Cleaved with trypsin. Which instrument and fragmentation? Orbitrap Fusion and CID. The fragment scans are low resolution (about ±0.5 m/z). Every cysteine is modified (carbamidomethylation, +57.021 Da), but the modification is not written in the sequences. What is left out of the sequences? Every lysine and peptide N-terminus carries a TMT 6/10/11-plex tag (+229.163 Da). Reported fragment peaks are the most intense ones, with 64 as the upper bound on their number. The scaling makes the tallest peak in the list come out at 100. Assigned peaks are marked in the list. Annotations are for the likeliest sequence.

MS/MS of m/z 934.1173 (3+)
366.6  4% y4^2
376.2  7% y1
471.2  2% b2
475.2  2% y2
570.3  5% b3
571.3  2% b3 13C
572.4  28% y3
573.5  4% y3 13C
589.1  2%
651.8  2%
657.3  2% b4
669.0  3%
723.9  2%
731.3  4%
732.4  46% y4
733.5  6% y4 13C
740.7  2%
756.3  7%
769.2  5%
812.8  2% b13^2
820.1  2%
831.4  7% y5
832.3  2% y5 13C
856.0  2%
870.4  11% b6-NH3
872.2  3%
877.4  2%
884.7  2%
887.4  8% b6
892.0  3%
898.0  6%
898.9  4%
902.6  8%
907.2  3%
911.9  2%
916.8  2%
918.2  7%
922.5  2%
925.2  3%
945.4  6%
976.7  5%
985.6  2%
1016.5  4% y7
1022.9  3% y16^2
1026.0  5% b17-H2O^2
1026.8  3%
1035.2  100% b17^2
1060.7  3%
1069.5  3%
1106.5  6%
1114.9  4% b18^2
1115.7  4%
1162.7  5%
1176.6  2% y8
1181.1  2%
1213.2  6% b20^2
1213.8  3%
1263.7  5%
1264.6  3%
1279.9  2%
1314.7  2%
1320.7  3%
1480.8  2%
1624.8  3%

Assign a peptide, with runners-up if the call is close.
- IQVSVMDCTGCGSCANVCPVK | 99%

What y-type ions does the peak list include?
y1, y2, y3, y4, y5, y7, y8 and y16.

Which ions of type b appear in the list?
b2, b3, b4, b6, b13, b17, b18 and b20.

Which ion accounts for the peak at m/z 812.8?
Ion: b13^2. m/z: 812.8. Corresponds to the first 13 residues (IQVSVMDCTGCGS), charge 2+.